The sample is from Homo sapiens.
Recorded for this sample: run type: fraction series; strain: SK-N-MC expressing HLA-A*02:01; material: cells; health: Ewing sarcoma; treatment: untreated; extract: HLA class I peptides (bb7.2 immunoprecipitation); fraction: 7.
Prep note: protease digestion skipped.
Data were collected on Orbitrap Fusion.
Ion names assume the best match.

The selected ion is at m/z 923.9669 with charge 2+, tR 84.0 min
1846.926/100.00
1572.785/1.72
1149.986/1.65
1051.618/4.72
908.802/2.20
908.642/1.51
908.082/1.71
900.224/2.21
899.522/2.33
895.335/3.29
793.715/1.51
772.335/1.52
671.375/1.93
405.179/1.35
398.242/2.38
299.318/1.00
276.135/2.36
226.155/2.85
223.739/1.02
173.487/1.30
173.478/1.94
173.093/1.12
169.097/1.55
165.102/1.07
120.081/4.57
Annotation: 173.09 y2 +PG, 398.24 y4 +PK, 671.38 y7 +SSV, 1051.62 y11, 276.14 b2 +FQ, 405.18 b3 +E, 1846.93 p, 120.08 imm F
Peptide: FQEEDFPALVSSVPKPG, good, 90%
Chemical formula: C85H127N19O27; Mass error: +2.4 ppm; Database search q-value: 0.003; Organism: Homo sapiens; Order not shown by the fragments: F1-Q2, E4-F6, P7-V10, S11-V13, P14-K15, P16-G17